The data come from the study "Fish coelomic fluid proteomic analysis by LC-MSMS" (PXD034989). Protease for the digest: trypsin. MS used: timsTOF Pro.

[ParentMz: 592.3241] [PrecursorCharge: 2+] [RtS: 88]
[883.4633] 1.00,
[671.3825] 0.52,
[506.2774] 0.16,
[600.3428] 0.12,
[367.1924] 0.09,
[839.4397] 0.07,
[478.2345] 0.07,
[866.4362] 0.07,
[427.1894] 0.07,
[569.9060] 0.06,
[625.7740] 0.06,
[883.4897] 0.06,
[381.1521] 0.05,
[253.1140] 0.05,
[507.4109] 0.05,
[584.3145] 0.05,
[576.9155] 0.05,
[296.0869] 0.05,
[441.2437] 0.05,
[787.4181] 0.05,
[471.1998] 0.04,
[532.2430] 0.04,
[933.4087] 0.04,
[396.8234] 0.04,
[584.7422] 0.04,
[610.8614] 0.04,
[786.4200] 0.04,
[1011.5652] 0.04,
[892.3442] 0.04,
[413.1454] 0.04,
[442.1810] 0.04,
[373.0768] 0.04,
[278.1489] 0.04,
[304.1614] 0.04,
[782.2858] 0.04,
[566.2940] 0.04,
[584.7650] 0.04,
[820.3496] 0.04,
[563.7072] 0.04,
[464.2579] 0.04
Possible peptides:
1) ATKPDAPTNLR [99%]
Mods: none
Error: -1.7 ppm
Intensity explained: 58%
Bond coverage: 5 of 10
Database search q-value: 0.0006
Neutral mass: 1182.634 Da
Stretches of unproven order: A1-T2, P7-R11
Annotation:
600.3428  y5
671.3825  y6
786.4200  y7
883.4633  y8
1011.5652  y9
506.2774  y9 2+
584.3145  b6
866.4362  y8-NH3
566.2940  b6-H2O